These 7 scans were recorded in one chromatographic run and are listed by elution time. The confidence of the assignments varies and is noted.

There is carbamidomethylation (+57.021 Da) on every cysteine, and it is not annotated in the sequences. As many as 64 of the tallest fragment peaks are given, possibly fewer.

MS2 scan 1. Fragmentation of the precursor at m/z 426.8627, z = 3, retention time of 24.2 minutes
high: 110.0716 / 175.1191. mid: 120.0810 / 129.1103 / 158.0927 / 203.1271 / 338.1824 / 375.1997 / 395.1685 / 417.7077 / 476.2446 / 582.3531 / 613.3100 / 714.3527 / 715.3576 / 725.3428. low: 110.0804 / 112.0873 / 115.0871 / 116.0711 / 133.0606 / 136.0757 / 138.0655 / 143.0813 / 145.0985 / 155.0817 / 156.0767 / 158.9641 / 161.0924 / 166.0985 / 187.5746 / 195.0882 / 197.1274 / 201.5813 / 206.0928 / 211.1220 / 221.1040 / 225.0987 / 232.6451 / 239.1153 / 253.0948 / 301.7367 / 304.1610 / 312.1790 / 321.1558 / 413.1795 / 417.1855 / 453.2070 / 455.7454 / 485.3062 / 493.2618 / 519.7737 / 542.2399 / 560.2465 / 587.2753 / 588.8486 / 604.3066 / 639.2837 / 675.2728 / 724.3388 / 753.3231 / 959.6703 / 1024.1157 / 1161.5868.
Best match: HSSTFDQTAER - secure, 99%
Peak identities: Imm-H 110.0716; Imm-R-NH3 112.0873; Imm-F 120.0810; y1-NH3 158.0927; y1 175.1191; b2 225.0987; y2 304.1610; y3 375.1997; b4-H2O 395.1685; b4 413.1795; y4 476.2446; b5-H2O 542.2399; b5 560.2465; y5-NH3 587.2753; y5 604.3066; b6 675.2728

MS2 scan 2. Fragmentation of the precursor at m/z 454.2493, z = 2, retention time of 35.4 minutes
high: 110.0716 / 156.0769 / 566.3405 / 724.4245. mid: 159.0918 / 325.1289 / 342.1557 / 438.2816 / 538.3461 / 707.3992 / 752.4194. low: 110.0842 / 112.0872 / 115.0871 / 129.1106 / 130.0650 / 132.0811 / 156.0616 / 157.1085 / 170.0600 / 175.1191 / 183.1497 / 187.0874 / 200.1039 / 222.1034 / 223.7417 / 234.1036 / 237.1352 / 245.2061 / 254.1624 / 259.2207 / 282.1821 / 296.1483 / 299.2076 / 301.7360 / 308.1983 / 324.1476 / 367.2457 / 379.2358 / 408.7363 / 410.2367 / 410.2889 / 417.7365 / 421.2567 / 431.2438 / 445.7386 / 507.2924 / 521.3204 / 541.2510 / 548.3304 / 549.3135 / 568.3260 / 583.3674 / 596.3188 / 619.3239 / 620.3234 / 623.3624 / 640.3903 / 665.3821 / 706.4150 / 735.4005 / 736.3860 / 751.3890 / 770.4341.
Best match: RPLKAS[+79.9663]R - favoured, 80% / RPT[+79.9663]KIGR - outside chance, 10%
More than one peptide fits the precursor and some of the fragments.
Peak identities (best match): Imm-R-NH3 112.0872; y1-H2O 157.1085; y1 175.1191; b2-NH3 237.1352; b2 254.1624; b3 367.2457; p-NH3++ 445.7386; y4 541.2510; y6 751.3890

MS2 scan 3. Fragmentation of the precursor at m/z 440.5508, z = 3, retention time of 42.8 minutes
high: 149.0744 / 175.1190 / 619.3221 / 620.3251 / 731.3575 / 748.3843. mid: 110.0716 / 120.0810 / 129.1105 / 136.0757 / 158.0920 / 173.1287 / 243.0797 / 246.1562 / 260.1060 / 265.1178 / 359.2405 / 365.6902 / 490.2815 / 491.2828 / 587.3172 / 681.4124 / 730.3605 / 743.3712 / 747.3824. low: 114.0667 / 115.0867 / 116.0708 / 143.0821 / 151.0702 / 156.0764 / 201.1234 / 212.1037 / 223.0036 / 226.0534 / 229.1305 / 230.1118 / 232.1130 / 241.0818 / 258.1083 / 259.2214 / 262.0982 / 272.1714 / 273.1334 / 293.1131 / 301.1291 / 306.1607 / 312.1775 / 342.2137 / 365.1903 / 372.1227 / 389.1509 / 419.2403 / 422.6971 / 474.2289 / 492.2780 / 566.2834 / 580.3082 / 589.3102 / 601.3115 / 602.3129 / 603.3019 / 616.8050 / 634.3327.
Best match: STERPDTNLMR - probable, 90%
Peak identities: y1-NH3 158.0920; y1 175.1190; y2 306.1607; y3 419.2403; b4 474.2289; y9++ 566.2834; y10++ 616.8050; y5 634.3327; y6-H2O 731.3575
Probably mixed in: MQEMIAR, charge 2, m/z 439.72; its peaks: y2 246.1562; b2 260.1060; y3 359.2405; b3 389.1509; y4 490.2815; y5 619.3221; y6 747.3824

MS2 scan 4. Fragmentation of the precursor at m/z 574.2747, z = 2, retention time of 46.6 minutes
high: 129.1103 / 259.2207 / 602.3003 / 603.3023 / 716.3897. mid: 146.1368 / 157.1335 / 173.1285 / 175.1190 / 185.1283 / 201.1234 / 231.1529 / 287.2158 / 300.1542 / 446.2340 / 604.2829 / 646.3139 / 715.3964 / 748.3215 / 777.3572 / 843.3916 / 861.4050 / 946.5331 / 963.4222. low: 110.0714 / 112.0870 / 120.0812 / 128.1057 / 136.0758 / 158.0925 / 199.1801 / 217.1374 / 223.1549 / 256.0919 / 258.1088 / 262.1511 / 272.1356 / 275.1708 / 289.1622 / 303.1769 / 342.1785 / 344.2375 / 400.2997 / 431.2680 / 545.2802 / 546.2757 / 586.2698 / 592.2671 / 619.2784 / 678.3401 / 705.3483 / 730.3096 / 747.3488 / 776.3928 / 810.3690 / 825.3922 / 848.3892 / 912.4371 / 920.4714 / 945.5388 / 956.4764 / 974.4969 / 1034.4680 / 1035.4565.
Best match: LADAMAESPSR - secure, 99%
Peak identities: Imm-R-NH3 112.0870; a2 157.1335; y1-NH3 158.0925; y1 175.1190; b2 185.1283; y2 262.1511; b3 300.1542; y3-NH3 342.1785; y4 446.2340; y6 646.3139; y7 777.3572; y8 848.3892; y9 963.4222; y10 1034.4680

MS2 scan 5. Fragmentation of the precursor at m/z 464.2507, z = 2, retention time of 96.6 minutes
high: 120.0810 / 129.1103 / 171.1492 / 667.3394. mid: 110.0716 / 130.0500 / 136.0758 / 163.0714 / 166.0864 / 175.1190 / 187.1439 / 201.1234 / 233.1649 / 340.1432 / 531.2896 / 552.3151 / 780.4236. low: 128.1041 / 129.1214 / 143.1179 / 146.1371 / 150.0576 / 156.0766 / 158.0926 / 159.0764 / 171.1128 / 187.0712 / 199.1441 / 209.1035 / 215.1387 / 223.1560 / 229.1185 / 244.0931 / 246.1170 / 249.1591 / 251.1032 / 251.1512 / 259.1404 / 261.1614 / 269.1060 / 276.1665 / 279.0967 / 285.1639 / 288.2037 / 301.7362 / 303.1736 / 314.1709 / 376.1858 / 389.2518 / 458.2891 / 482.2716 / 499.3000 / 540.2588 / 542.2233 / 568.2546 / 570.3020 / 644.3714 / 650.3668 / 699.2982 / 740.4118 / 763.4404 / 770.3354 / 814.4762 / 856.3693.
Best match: FLDYLTR - secure, 99%
Peak identities: Imm-F 120.0810; Imm-Y 136.0758; y1-NH3 158.0926; y1 175.1190; internal LT-CO 187.1439; internal LD-CO 201.1234; internal LT 215.1387; internal LD 229.1185; a2 233.1649; internal DY-CO 251.1032; y2-NH3 259.1404; b2 261.1614; y2 276.1665; internal DY 279.0967; b3 376.1858; y3 389.2518; y4 552.3151; y5 667.3394; y6 780.4236

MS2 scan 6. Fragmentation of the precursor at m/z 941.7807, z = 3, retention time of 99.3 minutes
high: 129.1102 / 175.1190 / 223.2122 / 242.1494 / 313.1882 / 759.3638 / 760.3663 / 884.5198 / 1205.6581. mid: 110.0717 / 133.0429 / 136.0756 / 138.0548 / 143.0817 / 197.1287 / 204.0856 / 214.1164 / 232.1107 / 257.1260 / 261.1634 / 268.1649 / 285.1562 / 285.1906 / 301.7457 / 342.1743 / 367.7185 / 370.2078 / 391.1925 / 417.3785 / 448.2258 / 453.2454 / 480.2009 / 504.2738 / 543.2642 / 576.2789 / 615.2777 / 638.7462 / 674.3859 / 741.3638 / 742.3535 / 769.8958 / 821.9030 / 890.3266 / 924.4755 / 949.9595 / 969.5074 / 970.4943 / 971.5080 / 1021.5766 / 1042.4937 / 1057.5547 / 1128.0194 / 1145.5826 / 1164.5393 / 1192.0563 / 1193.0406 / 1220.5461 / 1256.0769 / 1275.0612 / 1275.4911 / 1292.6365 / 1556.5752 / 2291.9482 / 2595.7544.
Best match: AAVAAGGAGGGGEGSTDGGMSPSHPLGILTDR - probable, 90%
Peak identities: Imm-H 110.0717; b2 143.0817; y1 175.1190; b3 242.1494; internal AAGG 257.1260; internal PLG 268.1649; a4 285.1906; b4 313.1882; y3 391.1925; y4 504.2738; y6 674.3859; y8 884.5198; y9 1021.5766; y21++ 1042.4937; y24++ 1128.0194; y26++ 1192.0563; y11 1205.6581; y27++ 1220.5461; y28++ 1256.0769

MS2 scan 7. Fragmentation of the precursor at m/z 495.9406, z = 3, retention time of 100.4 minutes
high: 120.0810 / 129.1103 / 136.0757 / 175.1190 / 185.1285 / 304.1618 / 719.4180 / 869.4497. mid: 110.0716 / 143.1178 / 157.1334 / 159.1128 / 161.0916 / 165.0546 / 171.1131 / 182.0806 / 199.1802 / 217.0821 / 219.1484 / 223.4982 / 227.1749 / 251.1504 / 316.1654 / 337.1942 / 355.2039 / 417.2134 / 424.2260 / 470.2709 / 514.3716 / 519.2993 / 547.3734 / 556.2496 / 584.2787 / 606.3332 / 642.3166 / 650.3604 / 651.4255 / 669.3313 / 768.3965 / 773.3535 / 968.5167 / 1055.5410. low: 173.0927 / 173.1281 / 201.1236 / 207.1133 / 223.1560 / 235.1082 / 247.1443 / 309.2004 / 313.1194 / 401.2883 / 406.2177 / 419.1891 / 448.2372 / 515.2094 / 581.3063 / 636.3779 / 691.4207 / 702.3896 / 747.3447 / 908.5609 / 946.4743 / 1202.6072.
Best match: IAVFSVTVLHDER - secure, 99%
Peak identities: Imm-H 110.0716; Imm-F 120.0810; a2 157.1334; y1 175.1190; b2 185.1285; y2 304.1618; y3 419.1891; y4 556.2496; y5 669.3313; y6 768.3965; y7 869.4497; y8 968.5167; y9 1055.5410; y10 1202.6072

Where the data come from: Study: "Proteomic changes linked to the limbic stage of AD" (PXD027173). The biological material was derived from Homo sapiens. Digestion was done with trypsin. These are HCD spectra acquired on Q Exactive HF.